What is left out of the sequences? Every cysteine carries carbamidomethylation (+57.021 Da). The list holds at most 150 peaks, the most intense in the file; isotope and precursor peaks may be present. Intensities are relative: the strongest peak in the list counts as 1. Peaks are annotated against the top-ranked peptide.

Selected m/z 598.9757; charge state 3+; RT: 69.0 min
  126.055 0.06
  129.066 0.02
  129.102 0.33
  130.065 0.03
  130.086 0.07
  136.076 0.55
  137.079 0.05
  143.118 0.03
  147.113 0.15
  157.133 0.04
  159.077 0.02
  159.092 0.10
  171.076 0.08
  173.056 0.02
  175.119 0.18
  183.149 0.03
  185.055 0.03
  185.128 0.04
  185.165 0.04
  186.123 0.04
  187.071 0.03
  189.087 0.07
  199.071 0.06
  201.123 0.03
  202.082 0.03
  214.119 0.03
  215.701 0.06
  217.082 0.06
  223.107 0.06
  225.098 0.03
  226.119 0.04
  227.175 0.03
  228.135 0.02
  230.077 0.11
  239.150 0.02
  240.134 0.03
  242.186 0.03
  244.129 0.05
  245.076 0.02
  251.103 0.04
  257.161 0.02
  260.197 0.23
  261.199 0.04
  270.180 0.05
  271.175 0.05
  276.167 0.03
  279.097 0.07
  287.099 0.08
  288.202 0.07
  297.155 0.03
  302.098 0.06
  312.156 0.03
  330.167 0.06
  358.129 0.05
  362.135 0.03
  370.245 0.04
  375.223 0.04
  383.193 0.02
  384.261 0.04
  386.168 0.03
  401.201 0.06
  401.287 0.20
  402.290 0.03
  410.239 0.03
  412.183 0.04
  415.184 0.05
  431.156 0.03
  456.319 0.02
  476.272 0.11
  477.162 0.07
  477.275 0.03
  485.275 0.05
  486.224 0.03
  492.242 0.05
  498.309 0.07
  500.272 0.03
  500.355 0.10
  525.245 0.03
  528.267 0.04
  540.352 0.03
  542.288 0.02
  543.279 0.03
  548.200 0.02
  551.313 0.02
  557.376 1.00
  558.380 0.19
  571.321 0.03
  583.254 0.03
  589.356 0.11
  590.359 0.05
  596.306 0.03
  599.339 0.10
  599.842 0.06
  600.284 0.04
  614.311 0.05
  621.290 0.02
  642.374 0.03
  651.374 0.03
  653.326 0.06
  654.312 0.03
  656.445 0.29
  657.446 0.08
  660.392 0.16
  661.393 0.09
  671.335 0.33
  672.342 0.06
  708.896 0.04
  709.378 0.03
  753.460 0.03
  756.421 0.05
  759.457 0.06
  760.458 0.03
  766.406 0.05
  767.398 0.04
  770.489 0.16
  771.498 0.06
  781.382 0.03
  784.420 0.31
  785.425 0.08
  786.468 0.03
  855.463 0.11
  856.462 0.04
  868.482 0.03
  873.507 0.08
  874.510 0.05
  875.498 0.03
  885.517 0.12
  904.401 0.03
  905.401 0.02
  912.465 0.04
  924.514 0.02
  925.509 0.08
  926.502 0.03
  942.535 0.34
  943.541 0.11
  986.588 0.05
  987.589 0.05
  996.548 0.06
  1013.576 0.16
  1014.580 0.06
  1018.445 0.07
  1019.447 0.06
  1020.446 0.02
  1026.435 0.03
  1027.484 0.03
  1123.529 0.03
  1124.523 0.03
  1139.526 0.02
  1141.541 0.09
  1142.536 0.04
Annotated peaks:
147.113,y1
260.197,y2
375.223,y3
476.272,y4
589.356,y5
660.392,y6
759.457,y7
873.507,y8
986.588,y9
217.082,b2
129.102,y1-H2O
130.086,y1-NH3
242.186,y2-H2O
199.071,b2-H2O
362.135,b3-H2O
477.162,b4-H2O
548.200,b5-H2O
904.401,b8-H2O
1018.445,b9-H2O
189.087,a2
302.098,internal DAD
312.156,internal LTD-H2O
330.167,internal LTD
401.201,internal ALTD
136.076,Y immonium
137.079,Y immonium+i
261.199,y2+i
477.275,y4+i
590.359,y5+i
661.393,y6+i
760.458,y7+i
874.510,y8+i
905.401,b8-H2O+i
987.589,y9+i
1019.447,b9-H2O+i
1020.446,b9-H2O+2i
Likeliest peptide: ESYDADKLNVALTDIK (very high)
Elemental formula: C78H127N19O29
Theoretical neutral mass: 1793.9047 Da
Matched intensity: 28%
Backbone bonds with an ion: 10 of 15
Measured neutral mass: 1793.905 Da
Order taken from the database: E1-S2, Y3-K7

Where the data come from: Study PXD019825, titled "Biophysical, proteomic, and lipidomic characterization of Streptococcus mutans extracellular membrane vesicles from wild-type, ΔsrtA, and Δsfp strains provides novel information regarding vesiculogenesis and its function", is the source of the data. Source organism: Streptococcus mutans serotype C. Sample details: material: cytoplasmic membrane; medium: Terleckyj defined medium; genotype: srtA deletion. Enzyme: trypsin. Acquisition was done on Q Exactive HF.